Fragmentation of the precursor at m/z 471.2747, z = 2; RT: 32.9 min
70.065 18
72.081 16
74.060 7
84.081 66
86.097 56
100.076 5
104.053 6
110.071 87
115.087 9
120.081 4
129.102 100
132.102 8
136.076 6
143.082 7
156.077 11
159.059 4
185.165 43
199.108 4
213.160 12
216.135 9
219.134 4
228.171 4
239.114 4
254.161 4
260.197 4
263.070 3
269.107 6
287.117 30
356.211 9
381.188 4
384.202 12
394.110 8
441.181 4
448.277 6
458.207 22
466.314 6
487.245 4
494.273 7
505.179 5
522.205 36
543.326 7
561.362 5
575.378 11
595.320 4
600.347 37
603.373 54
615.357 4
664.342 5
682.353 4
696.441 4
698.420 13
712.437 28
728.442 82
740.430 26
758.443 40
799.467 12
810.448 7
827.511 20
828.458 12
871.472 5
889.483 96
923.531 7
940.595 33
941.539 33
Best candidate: AATHLTSKL
P(correct): 99%
Calculated monoisotopic mass: 940.5342 Da
Organism: Homo sapiens
Neutral mass: 940.535 Da
Peak annotations:
  132.102 y1
  260.197 y2
  448.277 y4
  561.362 y5
  698.420 y6
  799.467 y7
  143.082 b2
  381.188 b4
  494.273 b5
  595.320 b6
  682.353 b7
  810.448 b8
  664.342 b7-H2O
  115.087 a2
  216.135 a3
  941.539 precursor
  74.060 imm T
  84.081 imm K-NH3
  86.097 imm L/I
  110.071 imm H

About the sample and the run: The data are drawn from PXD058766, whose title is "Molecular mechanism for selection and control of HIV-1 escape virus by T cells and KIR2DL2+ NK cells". Species listed for the study: Homo sapiens and Human immunodeficiency virus 1. The sample: strain: CD4.221-C*12:02; material: B lymphoblastoid cells; treatment: HIV-1 NL4-3 PolV472A infection; genotype: virus Pol V472A mutant; time: 3 days post infection; extract: HLA class I peptides (W6/32 immunoprecipitation); fraction: even fraction pool. Sample preparation did not include digestion with a protease. Note that the instrument was Q Exactive HF.